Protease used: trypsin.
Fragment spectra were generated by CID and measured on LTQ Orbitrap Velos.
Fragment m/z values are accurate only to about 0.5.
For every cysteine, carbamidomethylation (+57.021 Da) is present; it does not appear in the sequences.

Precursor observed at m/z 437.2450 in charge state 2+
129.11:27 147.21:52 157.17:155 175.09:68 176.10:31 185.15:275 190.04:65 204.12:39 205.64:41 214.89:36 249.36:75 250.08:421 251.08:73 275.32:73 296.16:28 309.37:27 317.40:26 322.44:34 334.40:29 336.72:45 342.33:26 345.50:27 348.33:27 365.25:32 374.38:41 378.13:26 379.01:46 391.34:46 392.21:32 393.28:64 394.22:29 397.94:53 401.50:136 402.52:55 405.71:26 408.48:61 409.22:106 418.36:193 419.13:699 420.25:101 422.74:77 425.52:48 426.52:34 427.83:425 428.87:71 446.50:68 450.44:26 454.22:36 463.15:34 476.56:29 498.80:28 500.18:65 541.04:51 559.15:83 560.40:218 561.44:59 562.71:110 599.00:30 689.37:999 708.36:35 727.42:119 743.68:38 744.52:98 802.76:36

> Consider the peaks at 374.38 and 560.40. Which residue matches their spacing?
It works out to 186.02, which fits tryptophan (W) (residue mass 186.08).

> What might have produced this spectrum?
ALEWVQK (very high, 99%)

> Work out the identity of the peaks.
129.11 y(1)-H2O
147.21 y(1)
157.17 a(2)
185.15 b(2)
275.32 y(2)
296.16 b(3)-H2O
374.38 y(3)
427.83 precursor-H2O++
560.40 y(4)
561.44 y(4) isotope
689.37 y(5)
727.42 b(6)

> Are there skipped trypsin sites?
No missed sites.

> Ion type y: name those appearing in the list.
y1, y2, y3, y4 and y5.

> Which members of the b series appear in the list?
b2 and b6.

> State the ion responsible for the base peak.
m/z 689.37 corresponds to y(5), i.e. the last 5 residues (EWVQK), charge 1+.